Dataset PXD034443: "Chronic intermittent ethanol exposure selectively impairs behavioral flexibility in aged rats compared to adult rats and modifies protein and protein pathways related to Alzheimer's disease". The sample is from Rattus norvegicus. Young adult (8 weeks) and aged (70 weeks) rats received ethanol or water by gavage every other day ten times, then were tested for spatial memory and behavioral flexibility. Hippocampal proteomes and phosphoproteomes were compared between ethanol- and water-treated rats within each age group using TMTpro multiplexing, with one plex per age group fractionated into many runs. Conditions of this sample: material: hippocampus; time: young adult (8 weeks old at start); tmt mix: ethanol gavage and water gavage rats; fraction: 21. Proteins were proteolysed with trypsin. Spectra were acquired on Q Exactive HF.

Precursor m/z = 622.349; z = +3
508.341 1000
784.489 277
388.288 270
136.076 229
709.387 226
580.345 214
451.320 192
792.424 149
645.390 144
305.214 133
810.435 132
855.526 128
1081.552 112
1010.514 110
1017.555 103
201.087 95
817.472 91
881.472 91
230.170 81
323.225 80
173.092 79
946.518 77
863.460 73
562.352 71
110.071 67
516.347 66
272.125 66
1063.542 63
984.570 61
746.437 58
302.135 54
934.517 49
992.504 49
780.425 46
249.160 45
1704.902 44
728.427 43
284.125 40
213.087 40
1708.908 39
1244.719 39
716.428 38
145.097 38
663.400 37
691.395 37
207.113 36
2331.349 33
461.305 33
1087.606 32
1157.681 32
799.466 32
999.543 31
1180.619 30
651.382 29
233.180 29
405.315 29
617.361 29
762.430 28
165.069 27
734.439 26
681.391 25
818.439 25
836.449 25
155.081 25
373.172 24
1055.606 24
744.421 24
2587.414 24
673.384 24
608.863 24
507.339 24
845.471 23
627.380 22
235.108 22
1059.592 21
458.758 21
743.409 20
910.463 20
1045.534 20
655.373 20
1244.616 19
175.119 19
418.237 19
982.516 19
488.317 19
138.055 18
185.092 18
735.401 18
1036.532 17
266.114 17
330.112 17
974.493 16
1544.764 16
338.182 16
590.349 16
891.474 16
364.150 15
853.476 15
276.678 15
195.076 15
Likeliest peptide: M(ox)K(tmtpro)ETAEAYLGK(tmtpro)
Confidence in the match: 0.99
Modifications: oxidation on M1, a TMTpro tag on K2 and a TMTpro tag on K11
Formula: C70[13C]14H139N15[15N]4O25S
Bond coverage: 9 of 10
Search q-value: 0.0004
Species: Rattus norvegicus
Assigned peaks: 136.076 -> immonium Y, 145.097 -> int. TA-28, 155.081 -> int. TA-18, 173.092 -> int. TA, 201.087 -> int. AE, 207.113 -> int. AY-28, 235.108 -> int. AY, 272.125 -> int. AEA, 284.125 -> int. ETA-18, 302.135 -> int. ETA, 305.214 -> whole tag, 364.150 -> int. EAY, 373.172 -> int. TAEA, 451.320 -> y1, 508.341 -> y2, 516.347 -> b2-64, 562.352 -> int. K(tmtpro)E, 580.345 -> b2, 645.390 -> b3-64, 663.400 -> int. K(tmtpro)ET, 681.391 -> a3, 709.387 -> b3, 734.439 -> int. K(tmtpro)ETA, 746.437 -> b4-64, 784.489 -> y4, 792.424 -> b4-18, 810.435 -> b4, 817.472 -> b5-64, 853.476 -> a5, 855.526 -> y5, 863.460 -> b5-18, 881.472 -> b5, 946.518 -> b6-64, 982.516 -> a6, 984.570 -> y6, 992.504 -> b6-18, 1010.514 -> b6, 1017.555 -> b7-64, 1055.606 -> y7, 1063.542 -> b7-18, 1081.552 -> b7, 1180.619 -> b8-64, 1244.616 -> b8